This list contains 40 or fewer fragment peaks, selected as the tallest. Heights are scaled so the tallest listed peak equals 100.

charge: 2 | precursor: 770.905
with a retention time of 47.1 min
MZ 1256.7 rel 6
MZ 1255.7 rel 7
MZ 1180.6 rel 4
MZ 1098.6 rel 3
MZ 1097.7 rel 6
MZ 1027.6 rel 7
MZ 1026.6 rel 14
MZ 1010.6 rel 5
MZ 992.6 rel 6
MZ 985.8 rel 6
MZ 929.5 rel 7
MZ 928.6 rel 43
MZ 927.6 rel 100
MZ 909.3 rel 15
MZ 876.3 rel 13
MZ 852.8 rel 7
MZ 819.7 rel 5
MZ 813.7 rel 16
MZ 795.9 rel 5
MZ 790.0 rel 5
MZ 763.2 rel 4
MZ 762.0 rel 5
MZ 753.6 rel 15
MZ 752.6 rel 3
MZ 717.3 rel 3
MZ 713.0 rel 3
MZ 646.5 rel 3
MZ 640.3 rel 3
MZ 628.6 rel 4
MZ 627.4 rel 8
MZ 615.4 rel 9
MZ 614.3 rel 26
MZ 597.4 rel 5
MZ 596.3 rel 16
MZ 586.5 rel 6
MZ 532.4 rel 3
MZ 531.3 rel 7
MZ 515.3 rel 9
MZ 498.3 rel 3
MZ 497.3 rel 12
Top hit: WVSAAVPIADPETGK 99%
Elemental formula: C70H109N17O22; Calculated monoisotopic mass: 1539.7933 Da; Backbone bonds with an ion: 7 of 14; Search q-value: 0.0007; Residues whose order the peaks leave open: W1-V2, S3-A4, P7-I8, P11-K15
Peaks accounted for:
MZ 1256.7 rel 6 assignment y(13) isotope
MZ 1255.7 rel 7 assignment y(13)
MZ 1180.6 rel 4 assignment ?
MZ 1098.6 rel 3 assignment y(11) isotope
MZ 1097.7 rel 6 assignment y(11)
MZ 1027.6 rel 7 assignment y(10) isotope
MZ 1026.6 rel 14 assignment y(10)
MZ 1010.6 rel 5 assignment b(10)
MZ 992.6 rel 6 assignment b(10)-H2O
MZ 985.8 rel 6 assignment ?
MZ 929.5 rel 7 assignment ?
MZ 928.6 rel 43 assignment y(9) isotope
MZ 927.6 rel 100 assignment y(9)
MZ 909.3 rel 15 assignment ?
MZ 876.3 rel 13 assignment ?
MZ 852.8 rel 7 assignment ?
MZ 819.7 rel 5 assignment ?
MZ 813.7 rel 16 assignment ?
MZ 795.9 rel 5 assignment ?
MZ 790.0 rel 5 assignment ?
MZ 763.2 rel 4 assignment ?
MZ 762.0 rel 5 assignment precursor-H2O++
MZ 753.6 rel 15 assignment ?
MZ 752.6 rel 3 assignment ?
MZ 717.3 rel 3 assignment y(7)
MZ 713.0 rel 3 assignment ?
MZ 646.5 rel 3 assignment y(6)
MZ 640.3 rel 3 assignment ?
MZ 628.6 rel 4 assignment ?
MZ 627.4 rel 8 assignment ?
MZ 615.4 rel 9 assignment b(6) isotope
MZ 614.3 rel 26 assignment b(6)
MZ 597.4 rel 5 assignment b(6)-H2O isotope
MZ 596.3 rel 16 assignment b(6)-H2O
MZ 586.5 rel 6 assignment a(6)
MZ 532.4 rel 3 assignment y(5) isotope
MZ 531.3 rel 7 assignment y(5)
MZ 515.3 rel 9 assignment b(5)
MZ 498.3 rel 3 assignment ?
MZ 497.3 rel 12 assignment b(5)-H2O

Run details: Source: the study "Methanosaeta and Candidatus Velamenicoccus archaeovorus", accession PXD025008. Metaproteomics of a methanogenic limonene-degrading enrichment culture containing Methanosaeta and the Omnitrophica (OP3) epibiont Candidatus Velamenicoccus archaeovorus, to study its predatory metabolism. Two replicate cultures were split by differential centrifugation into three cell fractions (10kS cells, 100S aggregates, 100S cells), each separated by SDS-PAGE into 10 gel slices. Protease used: trypsin. The instrument was LTQ Orbitrap Velos, and the fragmentation method was CID. Fragment m/z values are accurate only to about 0.5.